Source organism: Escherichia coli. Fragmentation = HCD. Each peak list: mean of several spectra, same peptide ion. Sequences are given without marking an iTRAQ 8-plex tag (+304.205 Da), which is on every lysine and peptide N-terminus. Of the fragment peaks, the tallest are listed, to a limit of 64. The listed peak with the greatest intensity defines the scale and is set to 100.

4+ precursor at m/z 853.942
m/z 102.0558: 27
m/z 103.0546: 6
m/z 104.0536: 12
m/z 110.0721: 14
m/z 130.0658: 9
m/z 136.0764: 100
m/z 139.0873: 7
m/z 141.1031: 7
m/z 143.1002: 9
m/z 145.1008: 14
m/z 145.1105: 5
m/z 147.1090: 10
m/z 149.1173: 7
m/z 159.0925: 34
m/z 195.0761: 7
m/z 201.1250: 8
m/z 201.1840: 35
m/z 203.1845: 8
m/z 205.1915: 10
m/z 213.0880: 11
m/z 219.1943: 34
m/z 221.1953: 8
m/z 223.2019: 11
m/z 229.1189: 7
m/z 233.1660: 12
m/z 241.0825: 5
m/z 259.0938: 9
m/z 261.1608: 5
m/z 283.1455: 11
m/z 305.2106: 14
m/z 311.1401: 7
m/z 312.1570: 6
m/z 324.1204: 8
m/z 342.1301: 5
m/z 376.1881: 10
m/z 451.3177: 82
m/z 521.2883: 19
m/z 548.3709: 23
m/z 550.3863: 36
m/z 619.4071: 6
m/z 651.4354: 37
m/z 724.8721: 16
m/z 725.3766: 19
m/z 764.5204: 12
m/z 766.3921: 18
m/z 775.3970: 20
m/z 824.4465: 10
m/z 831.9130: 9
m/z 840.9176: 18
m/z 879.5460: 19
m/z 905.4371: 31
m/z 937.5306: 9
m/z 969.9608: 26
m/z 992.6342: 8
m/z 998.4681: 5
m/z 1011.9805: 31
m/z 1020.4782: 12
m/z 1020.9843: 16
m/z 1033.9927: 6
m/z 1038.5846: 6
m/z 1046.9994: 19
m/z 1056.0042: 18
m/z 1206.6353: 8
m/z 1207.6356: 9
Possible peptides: {"TDGFVITHGTDTMEETAYFLDLTVK": "99%"}
Chemical formula: C139[13C]14H238N34[15N]2O49S
Monoisotopic mass: 3411.7369 Da
Intensity explained: 68%
Cleavages seen: 18 of 24
From protein: L-asparaginase 2 (ansB, P00805)
Organism: Escherichia coli
Residues whose order the peaks leave open: T1-D2, G3-F4, H8-D11, Y18-F19
Fragment matches: immonium Y (136.0764) | y1 (451.3177) | y3 (651.4354) | y2 (550.3863) | b14(2+) (905.4371) | immonium E (102.0558) | b15(2+) (969.9608) | b12(2+) (775.3970) | y5 (879.5460) | b4 (725.3766) | b17-18(2+) (1046.9994) | b2 (521.2883) | b13(2+) (840.9176) | b17(2+) (1056.0042) | b12-18(2+) (766.3921) | b16(2+)+i (1020.9843) | b11(2+) (724.8721) | immonium H (110.0721) | whole tag (305.2106) | FL-28 internal (233.1660) | y4 (764.5204) | immonium M (104.0536) | b16(2+) (1020.4782) | YF-28 internal (283.1455) | FLD internal (376.1881) | b5 (824.4465) | b6 (937.5306) | b13-18(2+) (831.9130) | EE internal (259.0938) | TV internal (201.1250) | y6 (992.6342) | LD internal (229.1189) | YF internal (311.1401) | b7 (1038.5846) | FL internal (261.1608) | EE-18 internal (241.0825)